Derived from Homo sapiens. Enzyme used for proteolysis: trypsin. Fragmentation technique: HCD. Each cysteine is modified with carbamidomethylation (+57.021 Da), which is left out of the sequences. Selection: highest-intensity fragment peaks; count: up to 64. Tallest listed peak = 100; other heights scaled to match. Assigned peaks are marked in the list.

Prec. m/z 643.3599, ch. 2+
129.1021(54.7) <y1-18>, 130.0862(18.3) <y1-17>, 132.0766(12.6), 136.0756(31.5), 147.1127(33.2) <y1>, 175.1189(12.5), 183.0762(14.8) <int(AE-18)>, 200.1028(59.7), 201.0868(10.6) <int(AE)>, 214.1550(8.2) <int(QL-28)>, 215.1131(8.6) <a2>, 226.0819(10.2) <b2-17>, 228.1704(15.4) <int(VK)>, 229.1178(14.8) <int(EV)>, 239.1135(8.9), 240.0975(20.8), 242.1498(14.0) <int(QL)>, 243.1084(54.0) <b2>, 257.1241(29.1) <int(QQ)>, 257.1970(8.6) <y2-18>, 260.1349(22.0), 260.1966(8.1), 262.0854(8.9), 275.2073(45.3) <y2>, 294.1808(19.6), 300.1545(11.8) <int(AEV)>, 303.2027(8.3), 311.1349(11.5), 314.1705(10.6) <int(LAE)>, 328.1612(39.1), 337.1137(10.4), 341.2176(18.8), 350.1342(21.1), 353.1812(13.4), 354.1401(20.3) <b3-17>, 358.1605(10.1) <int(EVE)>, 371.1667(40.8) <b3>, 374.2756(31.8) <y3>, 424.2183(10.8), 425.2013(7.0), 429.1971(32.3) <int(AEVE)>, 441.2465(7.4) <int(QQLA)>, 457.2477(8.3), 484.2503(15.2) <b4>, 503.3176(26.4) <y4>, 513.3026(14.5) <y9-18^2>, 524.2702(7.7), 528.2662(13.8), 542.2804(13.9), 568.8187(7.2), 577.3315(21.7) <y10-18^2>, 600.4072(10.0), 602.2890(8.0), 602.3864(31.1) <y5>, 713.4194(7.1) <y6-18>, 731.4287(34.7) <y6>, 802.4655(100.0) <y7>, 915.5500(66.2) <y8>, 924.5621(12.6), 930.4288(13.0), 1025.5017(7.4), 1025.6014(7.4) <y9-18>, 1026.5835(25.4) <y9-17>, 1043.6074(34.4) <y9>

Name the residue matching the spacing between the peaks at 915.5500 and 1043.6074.
That is a gap of 128.0574, so it matches glutamine (Q) (residue mass 128.0586).

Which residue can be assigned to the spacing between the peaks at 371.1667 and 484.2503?
gap=113.0836; residue=leucine or isoleucine (L/I); residue mass=113.0841

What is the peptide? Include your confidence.
(carb)-AQQLAEVEVKK, 99%

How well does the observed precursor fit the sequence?
m/z calculated: 643.3592. Resulting error: +1.2 ppm.

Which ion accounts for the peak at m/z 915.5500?
The annotation at m/z 915.5500 is y8, which stands for the last 8 residues (LAEVEVKK), charge 1+.

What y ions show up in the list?
y1, y2, y3, y4, y5, y6, y7, y8 and y9.

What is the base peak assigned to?
It is y7 at m/z 802.4655: the last 7 residues (AEVEVKK), charge 1+.